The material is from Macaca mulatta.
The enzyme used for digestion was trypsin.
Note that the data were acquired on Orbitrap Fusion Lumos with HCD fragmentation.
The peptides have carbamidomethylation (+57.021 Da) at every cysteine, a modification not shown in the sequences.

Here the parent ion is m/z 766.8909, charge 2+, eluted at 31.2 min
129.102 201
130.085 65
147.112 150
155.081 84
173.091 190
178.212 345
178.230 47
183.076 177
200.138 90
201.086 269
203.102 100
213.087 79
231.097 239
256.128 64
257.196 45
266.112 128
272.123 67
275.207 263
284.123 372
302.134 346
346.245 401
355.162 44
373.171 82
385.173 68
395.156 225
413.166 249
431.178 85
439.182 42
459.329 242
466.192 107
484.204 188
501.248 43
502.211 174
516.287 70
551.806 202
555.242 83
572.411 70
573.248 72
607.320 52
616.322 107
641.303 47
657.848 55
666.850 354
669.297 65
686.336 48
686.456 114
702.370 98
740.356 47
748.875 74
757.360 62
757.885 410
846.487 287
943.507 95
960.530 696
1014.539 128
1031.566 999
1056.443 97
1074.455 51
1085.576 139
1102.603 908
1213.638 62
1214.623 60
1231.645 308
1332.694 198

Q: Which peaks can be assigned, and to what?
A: 147.112 is y(1) +K; 275.207 is y(2) +K; 346.245 is y(3) +A; 459.329 is y(4) +L; 572.411 is y(5) +L; 686.456 is y(6) +N; 846.487 is y(7) +C; 960.530 is y(8) +N; 1031.566 is y(9) +A; 516.287 is y(9)^2+; 1102.603 is y(10) +A; 551.806 is y(10)^2+; 1231.645 is y(11) +E; 616.322 is y(11)^2+; 1332.694 is y(12) +T; 666.850 is y(12)^2+; 702.370 is y(13)^2+ +A; 201.086 is b(2) +EA; 302.134 is b(3) +T; 431.178 is b(4) +E; 502.211 is b(5) +A; 573.248 is b(6) +A; 1074.455 is b(10); 129.102 is y(1)-H2O; 130.085 is y(1)-NH3; 257.196 is y(2)-H2O; 943.507 is y(8)-NH3; 1014.539 is y(9)-NH3; 1085.576 is y(10)-NH3; 1213.638 is y(11)-H2O; 1214.623 is y(11)-NH3; 607.320 is y(11)-H2O^2+; 657.848 is y(12)-H2O^2+; 183.076 is b(2)-H2O; 284.123 is b(3)-H2O; 413.166 is b(4)-H2O; 484.204 is b(5)-H2O; 555.242 is b(6)-H2O; 1056.443 is b(10)-H2O; 173.091 is a(2); 757.885 is precursor-H2O^2+; 200.138 is internal AK; 203.102 is internal TE-CO; 213.087 is internal TE-H2O; 231.097 is internal TE; 272.123 is internal EAA; 373.171 is internal ATEA; 501.248 is internal CNLL

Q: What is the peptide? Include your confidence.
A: EATEAANCNLLAKK
P(correct): 99%

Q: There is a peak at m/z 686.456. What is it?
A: The peak at m/z 686.456 is the ion y(6), which here means the last 6 residues (NLLAKK), charge 1+.

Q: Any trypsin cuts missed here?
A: 1 found, after K13.